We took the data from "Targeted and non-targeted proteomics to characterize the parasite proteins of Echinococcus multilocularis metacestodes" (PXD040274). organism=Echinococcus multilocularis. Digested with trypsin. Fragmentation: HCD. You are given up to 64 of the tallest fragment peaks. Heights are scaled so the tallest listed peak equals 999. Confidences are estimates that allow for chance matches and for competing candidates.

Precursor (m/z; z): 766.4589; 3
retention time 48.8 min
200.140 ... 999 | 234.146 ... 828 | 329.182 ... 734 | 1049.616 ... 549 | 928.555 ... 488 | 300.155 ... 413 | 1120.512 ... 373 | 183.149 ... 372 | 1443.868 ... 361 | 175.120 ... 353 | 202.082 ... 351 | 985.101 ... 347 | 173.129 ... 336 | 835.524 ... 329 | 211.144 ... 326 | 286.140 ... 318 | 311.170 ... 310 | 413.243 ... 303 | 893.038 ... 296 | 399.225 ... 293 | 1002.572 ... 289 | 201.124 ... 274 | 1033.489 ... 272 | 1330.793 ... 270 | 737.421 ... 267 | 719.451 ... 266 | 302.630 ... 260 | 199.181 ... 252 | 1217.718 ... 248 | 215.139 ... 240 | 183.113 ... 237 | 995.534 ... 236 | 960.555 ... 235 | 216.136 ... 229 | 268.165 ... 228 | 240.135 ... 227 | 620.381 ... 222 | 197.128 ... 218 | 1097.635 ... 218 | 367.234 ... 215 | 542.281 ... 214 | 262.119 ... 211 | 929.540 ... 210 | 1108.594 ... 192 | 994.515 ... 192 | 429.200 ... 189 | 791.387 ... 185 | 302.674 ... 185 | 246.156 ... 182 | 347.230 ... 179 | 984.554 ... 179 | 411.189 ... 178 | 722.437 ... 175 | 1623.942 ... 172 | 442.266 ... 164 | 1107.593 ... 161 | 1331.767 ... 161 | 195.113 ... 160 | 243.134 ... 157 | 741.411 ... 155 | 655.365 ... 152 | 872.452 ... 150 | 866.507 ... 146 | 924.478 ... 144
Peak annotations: internal IS-CO 173.129 | b2-NH3 183.113 | internal LT-H2O 197.128 | b2 200.140 | internal IS 201.124 | internal LT 215.139 | y2-H2O 216.136 | y2 234.146 | internal EL 243.134 | internal LAD 300.155 | b3-H2O 311.170 | b3 329.182 | y3 347.230 | internal LADL 413.243 | internal ELAD 429.200 | b4 442.266 | y12^2 722.437 | b7 741.411 | y14^2 835.524 | y15^2 893.038 | y16^2 928.555 | y8 960.555 | y17^2 985.101 | y18^2 1049.616 | y10 1217.718 | y11 1330.793 | y12 1443.868
First choice: AKELADLILLTRPFLQQISK
Certainty: confident
Lower-ranked matches: none close
PTMs: none
Chemical formula: C106H181N27O29
Intensity explained: 52%
Bonds covered: 12 of 19
From protein: 26S proteasome non ATPase regulatory subunit (EmuJ_000736900, A0A068Y5K8)
Position in protein: 60-79
Organism: Echinococcus multilocularis
Neutral mass: 2296.355 Da